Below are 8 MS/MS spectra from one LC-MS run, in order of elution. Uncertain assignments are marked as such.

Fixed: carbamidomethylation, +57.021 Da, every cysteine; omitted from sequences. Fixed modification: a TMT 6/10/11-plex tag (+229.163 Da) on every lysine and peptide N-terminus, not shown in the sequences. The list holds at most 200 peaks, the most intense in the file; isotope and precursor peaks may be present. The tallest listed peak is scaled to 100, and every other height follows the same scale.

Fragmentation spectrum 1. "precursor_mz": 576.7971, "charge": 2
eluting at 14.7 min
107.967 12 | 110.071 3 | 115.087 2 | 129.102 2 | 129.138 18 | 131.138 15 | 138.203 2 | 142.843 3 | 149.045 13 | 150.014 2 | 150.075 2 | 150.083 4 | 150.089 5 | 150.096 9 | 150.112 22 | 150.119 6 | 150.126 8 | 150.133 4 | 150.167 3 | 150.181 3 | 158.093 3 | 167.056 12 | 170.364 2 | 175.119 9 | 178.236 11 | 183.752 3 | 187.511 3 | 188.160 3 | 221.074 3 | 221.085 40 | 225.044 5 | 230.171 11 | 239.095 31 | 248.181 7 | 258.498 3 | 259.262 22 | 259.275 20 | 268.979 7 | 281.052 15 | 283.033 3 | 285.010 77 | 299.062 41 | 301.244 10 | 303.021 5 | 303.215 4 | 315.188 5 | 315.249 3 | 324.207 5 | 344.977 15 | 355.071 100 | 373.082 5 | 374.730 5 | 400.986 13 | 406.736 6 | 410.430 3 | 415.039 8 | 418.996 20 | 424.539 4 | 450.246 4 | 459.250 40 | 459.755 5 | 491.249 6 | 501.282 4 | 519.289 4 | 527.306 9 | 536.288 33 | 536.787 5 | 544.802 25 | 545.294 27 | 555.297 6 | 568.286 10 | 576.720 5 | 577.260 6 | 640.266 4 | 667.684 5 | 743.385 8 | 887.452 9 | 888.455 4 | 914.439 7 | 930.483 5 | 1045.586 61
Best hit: no confident match

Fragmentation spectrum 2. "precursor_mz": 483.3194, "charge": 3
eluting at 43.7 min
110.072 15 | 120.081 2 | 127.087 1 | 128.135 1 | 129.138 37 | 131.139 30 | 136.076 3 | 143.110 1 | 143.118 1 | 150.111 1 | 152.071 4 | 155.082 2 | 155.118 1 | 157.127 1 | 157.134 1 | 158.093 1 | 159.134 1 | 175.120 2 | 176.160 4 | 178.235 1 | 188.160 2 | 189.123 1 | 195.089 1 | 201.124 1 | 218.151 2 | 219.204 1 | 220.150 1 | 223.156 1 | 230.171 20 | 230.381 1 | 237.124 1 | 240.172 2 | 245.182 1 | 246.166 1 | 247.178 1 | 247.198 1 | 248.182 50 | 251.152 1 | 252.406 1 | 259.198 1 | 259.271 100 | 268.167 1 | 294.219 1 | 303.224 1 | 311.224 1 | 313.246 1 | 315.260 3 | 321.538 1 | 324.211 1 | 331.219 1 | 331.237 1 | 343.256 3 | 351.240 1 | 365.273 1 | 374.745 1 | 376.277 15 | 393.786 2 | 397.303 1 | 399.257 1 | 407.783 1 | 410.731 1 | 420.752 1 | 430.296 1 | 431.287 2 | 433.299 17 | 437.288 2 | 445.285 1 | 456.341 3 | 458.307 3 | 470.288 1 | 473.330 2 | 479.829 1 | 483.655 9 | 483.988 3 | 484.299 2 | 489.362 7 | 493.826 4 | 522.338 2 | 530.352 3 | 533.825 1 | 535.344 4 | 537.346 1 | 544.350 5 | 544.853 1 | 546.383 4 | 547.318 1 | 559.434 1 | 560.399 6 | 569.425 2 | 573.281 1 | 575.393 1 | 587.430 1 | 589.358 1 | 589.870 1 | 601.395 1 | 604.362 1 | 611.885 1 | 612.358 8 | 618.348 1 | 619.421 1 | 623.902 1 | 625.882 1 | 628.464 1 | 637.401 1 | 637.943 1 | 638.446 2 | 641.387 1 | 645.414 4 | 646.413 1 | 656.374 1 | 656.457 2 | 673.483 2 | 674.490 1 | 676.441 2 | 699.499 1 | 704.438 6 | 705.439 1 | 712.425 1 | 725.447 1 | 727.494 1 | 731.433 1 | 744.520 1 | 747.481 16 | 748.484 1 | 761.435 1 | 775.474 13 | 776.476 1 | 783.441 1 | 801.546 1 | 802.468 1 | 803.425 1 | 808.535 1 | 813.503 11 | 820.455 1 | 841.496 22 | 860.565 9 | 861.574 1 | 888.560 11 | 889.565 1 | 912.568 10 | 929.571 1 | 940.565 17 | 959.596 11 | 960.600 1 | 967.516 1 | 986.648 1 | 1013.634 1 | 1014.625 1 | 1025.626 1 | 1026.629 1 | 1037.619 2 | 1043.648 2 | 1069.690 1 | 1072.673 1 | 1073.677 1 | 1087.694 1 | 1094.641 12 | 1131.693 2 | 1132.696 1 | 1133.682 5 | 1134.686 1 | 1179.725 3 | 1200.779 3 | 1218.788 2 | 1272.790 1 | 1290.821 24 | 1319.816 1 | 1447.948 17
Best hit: LLFERALK 65%
Assigned peaks:
120.081 → imm(F)
128.135 → reporter ion
129.138 → reporter ion
131.139 → reporter ion
230.171 → cleaved tag
245.182 → y2++
315.260 → a1+
343.256 → b1+
376.277 → y1+
456.341 → b2+
489.362 → y2+
544.350 → y7-H2O++
544.853 → y7-H2O++ isotope
560.399 → y3+
860.565 → a5+
861.574 → a5+ isotope
888.560 → b5+
889.565 → b5+ isotope
959.596 → b6+
960.600 → b6+ isotope
1072.673 → b7+
1073.677 → b7+ isotope
1087.694 → y7-H2O+
1447.948 → parent+

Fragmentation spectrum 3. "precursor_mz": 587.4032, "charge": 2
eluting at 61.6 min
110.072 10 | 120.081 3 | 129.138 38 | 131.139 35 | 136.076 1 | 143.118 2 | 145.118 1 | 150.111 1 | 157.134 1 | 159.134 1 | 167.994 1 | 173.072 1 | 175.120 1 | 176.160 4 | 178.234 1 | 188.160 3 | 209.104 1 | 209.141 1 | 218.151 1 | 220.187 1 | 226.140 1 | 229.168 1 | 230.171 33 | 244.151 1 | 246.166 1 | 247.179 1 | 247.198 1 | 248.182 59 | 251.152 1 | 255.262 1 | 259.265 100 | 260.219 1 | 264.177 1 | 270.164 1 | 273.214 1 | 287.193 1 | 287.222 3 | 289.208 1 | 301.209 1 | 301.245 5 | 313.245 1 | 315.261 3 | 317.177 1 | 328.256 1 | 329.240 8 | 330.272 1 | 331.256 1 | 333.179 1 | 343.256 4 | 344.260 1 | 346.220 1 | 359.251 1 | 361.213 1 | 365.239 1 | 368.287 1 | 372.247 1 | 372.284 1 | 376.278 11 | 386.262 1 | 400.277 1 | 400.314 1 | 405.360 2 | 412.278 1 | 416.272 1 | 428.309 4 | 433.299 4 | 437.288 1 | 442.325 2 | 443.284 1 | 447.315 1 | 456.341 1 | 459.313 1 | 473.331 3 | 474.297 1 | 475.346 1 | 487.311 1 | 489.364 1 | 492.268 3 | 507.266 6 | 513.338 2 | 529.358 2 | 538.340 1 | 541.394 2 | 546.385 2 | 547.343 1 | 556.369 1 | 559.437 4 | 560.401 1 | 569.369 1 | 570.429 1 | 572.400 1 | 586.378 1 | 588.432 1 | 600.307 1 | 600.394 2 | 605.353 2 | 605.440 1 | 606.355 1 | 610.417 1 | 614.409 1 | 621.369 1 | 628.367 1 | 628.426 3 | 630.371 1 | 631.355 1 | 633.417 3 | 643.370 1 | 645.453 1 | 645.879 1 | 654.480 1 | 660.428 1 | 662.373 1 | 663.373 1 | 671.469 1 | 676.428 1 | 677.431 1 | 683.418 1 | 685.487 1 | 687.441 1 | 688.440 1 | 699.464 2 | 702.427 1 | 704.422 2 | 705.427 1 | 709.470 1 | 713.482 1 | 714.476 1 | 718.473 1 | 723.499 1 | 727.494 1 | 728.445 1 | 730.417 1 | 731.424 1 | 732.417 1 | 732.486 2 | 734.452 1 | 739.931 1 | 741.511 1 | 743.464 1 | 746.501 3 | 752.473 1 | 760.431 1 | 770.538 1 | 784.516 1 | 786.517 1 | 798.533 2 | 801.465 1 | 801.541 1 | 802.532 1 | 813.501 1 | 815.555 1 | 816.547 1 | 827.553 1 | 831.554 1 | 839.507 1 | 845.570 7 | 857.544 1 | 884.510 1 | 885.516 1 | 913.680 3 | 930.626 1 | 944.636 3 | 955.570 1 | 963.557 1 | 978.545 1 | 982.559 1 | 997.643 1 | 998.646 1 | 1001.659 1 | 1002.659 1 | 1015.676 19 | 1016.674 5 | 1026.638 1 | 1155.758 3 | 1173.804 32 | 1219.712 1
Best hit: VVLSIGK 90%
Calculated monoisotopic mass: 1172.7898 Da; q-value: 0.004
Assigned peaks:
129.138 → reporter ion
131.139 → reporter ion
230.171 → cleaved tag
301.245 → a1+
329.240 → b1+
359.251 → y1-NH3+
365.239 → y5-NH3++
376.278 → y1+
400.314 → a2+
416.272 → y2-NH3+
428.309 → b2+
433.299 → y2+
529.358 → y3-NH3+
541.394 → b3+
546.385 → y3+
610.417 → b4-H2O+
628.426 → b4+
633.417 → y4+
723.499 → b5-H2O+
741.511 → b5+
746.501 → y5+
770.538 → a6+
798.533 → b6+
827.553 → y6-H2O+
845.570 → y6+
1173.804 → parent+

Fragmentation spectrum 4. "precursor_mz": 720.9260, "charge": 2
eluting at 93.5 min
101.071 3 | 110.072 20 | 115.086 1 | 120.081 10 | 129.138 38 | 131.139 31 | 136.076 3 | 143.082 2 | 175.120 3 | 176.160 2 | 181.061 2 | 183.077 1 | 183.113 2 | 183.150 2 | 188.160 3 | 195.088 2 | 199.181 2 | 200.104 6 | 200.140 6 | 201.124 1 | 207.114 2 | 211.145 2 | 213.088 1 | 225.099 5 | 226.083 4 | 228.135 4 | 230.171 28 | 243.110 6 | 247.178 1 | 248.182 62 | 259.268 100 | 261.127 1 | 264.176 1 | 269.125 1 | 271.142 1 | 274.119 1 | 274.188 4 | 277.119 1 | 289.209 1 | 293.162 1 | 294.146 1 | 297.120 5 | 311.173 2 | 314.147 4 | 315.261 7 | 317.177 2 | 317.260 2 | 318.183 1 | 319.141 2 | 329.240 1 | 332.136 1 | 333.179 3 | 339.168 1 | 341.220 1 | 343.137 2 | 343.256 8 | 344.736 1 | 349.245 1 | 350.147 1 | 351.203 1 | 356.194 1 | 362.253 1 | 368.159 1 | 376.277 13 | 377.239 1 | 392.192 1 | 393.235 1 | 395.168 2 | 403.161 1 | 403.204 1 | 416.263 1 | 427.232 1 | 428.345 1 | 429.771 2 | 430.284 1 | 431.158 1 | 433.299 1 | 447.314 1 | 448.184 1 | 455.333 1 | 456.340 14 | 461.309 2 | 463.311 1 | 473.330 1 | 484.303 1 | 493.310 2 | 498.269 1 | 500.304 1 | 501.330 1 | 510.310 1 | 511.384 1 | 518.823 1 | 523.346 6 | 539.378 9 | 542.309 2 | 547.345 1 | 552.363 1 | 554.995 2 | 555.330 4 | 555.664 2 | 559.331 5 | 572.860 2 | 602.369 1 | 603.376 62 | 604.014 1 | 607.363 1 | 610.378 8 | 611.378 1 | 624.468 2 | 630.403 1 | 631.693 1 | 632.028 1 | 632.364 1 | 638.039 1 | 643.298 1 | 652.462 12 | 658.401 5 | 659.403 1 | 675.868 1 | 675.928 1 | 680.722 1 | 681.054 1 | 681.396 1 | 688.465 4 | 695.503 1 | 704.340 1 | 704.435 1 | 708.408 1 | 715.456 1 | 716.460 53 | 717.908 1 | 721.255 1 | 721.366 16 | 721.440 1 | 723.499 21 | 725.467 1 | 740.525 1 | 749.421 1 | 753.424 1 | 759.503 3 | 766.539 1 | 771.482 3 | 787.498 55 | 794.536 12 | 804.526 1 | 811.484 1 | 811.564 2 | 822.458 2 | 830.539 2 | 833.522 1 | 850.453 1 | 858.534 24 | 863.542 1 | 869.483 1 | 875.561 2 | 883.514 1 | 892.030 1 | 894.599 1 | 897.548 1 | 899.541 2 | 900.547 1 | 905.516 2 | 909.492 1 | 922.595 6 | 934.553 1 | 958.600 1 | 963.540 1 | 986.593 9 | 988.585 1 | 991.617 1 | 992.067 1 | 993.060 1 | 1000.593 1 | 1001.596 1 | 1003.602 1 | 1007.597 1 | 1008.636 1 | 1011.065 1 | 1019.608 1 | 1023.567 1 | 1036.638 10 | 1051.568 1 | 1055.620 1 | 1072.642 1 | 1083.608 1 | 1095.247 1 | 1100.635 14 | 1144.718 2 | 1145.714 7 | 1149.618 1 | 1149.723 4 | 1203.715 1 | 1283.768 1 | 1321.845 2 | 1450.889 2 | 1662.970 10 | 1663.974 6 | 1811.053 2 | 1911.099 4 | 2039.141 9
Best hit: not identified

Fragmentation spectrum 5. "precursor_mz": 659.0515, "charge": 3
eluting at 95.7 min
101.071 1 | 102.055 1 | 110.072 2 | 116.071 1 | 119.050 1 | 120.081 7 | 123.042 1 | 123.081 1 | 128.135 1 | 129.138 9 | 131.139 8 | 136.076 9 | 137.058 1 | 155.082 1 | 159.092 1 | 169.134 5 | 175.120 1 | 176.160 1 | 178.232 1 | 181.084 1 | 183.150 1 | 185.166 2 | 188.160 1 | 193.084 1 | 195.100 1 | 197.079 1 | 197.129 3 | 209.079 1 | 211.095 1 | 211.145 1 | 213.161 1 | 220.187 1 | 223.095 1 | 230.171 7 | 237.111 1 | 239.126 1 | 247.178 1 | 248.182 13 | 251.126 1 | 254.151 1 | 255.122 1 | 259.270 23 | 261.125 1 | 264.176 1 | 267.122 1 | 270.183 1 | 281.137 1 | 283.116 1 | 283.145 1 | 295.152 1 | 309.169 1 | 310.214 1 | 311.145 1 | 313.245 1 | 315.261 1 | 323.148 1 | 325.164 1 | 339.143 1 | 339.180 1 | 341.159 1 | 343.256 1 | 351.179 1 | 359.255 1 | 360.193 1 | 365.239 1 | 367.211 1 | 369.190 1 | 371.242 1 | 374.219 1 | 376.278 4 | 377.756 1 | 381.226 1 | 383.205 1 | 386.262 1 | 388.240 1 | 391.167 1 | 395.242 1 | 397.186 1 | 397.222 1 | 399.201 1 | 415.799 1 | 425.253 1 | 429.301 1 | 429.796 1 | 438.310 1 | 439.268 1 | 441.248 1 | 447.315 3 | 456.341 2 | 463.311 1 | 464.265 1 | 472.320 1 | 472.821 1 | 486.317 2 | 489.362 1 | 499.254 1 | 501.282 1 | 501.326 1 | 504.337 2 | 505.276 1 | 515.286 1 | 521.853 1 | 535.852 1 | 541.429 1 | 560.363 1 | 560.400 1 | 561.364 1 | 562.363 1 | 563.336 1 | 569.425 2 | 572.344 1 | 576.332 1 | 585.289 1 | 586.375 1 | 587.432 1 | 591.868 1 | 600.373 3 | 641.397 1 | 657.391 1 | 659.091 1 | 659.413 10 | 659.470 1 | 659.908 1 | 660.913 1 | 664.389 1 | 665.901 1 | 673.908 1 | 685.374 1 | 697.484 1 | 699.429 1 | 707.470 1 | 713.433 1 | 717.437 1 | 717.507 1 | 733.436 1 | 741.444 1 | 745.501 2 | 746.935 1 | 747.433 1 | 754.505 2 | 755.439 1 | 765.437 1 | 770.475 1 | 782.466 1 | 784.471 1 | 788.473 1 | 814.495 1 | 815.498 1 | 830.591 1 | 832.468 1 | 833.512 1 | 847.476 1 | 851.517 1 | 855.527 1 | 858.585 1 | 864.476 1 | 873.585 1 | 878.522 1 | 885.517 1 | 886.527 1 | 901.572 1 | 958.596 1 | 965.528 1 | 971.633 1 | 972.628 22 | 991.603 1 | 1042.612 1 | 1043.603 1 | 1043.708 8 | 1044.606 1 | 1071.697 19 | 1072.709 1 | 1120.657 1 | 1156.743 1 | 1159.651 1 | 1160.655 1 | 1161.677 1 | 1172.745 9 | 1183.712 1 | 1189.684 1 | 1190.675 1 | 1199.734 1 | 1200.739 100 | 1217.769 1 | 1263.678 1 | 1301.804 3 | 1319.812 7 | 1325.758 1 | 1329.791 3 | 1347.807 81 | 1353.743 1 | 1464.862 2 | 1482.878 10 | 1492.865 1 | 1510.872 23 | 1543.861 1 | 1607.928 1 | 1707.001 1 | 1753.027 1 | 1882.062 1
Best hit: unknown

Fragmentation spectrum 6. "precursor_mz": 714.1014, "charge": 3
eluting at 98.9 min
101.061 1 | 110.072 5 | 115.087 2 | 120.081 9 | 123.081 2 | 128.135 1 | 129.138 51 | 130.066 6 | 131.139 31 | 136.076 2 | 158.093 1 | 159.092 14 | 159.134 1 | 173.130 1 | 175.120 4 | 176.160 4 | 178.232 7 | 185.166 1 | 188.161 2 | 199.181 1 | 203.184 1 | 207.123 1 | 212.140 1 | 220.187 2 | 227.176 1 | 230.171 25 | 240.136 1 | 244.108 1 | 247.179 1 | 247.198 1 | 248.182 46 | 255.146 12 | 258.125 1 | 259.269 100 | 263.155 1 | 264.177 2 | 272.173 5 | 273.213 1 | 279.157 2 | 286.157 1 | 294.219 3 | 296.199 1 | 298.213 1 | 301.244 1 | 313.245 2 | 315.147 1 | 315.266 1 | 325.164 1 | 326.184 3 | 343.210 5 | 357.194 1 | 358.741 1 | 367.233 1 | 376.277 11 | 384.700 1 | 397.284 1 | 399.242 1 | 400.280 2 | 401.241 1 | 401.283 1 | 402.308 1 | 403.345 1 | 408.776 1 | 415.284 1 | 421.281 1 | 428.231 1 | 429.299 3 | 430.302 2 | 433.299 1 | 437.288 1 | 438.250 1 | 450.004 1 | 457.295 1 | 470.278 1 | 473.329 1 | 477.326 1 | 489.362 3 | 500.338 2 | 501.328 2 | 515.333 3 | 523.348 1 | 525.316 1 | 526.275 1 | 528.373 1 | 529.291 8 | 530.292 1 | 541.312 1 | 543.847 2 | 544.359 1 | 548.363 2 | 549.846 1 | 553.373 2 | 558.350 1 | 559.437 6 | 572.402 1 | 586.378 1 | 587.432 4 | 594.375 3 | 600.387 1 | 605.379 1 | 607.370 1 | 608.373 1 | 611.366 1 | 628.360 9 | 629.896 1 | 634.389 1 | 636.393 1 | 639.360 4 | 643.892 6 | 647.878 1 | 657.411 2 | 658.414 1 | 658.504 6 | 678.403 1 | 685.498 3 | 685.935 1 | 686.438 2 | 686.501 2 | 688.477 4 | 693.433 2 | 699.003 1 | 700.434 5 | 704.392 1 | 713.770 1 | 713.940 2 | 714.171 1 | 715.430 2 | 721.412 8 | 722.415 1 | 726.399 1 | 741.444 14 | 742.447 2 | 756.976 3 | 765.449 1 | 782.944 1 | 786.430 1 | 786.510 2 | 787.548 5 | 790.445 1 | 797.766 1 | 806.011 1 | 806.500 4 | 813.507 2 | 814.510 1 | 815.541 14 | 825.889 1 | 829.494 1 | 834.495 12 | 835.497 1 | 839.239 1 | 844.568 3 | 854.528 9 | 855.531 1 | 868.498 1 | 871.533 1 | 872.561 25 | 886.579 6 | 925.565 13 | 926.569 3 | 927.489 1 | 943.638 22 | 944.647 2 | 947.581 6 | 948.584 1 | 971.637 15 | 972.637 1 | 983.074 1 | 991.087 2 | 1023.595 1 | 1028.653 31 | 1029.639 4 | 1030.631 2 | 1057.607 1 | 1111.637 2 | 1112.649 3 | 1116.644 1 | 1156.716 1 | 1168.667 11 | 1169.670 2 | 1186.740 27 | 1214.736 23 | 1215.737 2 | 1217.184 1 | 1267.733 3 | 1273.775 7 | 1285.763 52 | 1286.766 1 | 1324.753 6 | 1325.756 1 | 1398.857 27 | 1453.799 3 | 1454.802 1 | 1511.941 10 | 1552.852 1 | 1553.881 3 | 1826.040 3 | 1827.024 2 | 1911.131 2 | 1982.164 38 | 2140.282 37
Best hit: not identified
Part of the spectrum fits: KVEGVGWAILVWAPR (3+, m/z 713.77): y1+ 175.120, y2+ 272.173, y3+ 343.210, y4+ 529.291, y5+ 628.360, b2+ 686.501, y6+ 741.444, b3+ 815.541, y7+ 854.528, b4+ 872.561, y8+ 925.565, b6+ 1028.653, y9+ 1111.637, y10+ 1168.667, b7+ 1214.736, y11+ 1267.733, b8+ 1285.763, y12+ 1324.753, b9+ 1398.857, y13+ 1453.799, b10+ 1511.941

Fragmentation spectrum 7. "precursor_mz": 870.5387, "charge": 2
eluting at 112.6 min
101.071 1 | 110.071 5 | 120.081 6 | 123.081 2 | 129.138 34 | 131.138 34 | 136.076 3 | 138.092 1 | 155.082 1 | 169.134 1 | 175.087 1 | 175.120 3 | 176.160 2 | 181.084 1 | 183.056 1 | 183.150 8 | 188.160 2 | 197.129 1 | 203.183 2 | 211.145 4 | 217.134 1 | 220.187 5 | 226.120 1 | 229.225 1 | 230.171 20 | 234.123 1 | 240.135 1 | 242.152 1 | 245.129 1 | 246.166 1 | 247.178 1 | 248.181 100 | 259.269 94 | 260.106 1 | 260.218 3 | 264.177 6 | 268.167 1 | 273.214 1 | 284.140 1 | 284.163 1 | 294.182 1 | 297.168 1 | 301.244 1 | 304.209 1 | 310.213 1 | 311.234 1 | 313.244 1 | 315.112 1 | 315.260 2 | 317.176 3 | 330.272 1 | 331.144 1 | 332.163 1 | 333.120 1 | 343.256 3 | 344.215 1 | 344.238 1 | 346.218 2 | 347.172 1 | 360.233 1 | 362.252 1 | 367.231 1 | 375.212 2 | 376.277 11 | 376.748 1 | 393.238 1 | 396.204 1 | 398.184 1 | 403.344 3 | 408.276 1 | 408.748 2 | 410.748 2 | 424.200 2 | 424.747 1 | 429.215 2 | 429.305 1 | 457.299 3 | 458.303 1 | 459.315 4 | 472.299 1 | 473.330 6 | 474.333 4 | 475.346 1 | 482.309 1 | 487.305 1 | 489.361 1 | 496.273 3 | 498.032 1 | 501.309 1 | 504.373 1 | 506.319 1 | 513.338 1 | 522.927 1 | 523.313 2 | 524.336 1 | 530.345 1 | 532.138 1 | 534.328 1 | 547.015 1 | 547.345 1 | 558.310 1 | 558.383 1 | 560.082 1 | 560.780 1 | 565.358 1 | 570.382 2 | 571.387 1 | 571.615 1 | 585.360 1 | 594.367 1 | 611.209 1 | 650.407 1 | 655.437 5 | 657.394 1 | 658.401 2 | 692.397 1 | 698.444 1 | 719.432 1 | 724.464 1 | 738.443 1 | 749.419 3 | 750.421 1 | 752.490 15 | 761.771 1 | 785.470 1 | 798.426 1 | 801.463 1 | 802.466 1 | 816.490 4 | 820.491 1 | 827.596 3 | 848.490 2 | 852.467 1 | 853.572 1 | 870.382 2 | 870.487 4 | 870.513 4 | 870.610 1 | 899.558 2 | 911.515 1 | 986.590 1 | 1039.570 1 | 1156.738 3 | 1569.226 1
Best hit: LEYYIQLLVK 40% / NILACKRHLR via the M+1 peak 5%
Different peptides fit this precursor.
Assigned peaks for the first candidate:
101.071 → imm(Q)
129.138 → reporter ion
131.138 → reporter ion
136.076 → imm(Y)
230.171 → cleaved tag
315.260 → a1+
343.256 → b1+
376.277 → y1+
472.299 → b2+
475.346 → y2+
798.426 → b4+
911.515 → b5+
1039.570 → b6+

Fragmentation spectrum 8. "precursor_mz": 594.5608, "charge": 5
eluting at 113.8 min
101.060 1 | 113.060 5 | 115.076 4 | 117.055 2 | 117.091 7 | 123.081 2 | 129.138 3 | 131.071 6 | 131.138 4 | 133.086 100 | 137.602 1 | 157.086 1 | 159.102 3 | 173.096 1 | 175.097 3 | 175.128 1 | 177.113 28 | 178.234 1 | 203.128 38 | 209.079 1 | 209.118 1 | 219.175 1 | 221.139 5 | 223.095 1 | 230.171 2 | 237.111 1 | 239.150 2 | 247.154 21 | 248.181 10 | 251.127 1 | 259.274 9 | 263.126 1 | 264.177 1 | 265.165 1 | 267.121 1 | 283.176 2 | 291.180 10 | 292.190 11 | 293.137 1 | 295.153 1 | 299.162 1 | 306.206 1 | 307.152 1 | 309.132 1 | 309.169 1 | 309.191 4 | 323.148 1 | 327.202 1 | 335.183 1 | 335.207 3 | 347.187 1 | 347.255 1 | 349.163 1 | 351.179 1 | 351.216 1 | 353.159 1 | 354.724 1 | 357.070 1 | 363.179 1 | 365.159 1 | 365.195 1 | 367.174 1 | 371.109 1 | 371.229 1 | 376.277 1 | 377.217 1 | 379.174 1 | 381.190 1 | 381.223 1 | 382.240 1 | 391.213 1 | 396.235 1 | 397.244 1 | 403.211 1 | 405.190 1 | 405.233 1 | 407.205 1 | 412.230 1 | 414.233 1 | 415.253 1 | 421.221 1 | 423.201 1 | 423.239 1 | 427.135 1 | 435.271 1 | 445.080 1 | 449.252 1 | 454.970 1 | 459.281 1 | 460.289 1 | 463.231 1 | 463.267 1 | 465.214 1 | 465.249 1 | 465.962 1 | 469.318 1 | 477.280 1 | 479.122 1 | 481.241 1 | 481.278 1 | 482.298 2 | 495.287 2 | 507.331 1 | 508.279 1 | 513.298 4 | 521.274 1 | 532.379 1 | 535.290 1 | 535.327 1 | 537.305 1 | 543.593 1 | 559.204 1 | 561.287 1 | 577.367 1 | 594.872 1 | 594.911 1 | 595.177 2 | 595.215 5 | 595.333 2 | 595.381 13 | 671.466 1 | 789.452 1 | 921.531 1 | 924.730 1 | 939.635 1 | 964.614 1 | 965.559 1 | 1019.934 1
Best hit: not identified

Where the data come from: The sample material stems from Bacillus subtilis PY79. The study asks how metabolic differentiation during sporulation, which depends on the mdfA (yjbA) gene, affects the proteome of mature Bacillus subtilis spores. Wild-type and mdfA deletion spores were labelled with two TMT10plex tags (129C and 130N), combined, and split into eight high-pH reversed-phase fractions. Sample conditions: strain: PY79; material: mature spores; extract: high pH reversed-phase peptide fraction; fraction: 8. Peptides were generated by digestion with trypsin. The peptides were measured on Orbitrap Fusion.